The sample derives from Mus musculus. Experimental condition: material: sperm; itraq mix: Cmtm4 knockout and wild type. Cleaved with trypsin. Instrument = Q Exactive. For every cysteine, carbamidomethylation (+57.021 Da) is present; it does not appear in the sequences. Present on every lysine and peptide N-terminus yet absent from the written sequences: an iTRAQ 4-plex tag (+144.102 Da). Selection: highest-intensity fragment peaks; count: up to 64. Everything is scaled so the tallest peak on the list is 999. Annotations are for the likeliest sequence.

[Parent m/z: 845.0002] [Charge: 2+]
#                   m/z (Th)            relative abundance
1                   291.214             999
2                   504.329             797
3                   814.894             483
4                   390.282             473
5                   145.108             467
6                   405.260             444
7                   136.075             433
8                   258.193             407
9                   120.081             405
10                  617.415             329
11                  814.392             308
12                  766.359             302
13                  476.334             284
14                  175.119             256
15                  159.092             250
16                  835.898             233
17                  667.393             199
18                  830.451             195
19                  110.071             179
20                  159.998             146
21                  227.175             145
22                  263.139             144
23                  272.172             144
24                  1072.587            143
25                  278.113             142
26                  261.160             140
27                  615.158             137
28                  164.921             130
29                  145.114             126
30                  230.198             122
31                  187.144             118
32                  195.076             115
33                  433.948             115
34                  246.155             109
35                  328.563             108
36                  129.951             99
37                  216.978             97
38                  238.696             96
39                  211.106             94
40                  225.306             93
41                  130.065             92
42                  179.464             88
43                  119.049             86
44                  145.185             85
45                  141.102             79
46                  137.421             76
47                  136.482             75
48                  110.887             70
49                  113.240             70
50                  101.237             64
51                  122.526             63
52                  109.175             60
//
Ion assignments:
291.214 y1
390.282 y2
667.393 y4
830.451 y5
1072.587 y7
258.193 b1
405.260 b2
504.329 b3
617.415 b4
230.198 a1
476.334 a3
227.175 internal-LL
263.139 internal-YV
278.113 internal-YN
120.081 immonium F
136.075 immonium Y
145.108 whole tag
Top hit: LFVLLEYNYVK, probability 99%
Modified residues: only the fixed ones; Calculated mass: 1687.9793 Da; Precursor mass error: +3.9 ppm; Intensity explained: 56%; Cleavages seen: 8 of 10; Source protein: Dipeptidyl peptidase 4 (Dpp4, P28843); Protein positions: 106-116; Protein's organism: Mus musculus; Measured neutral mass: 1687.986 Da; Stretches of unproven order: L5-E6, N8-Y9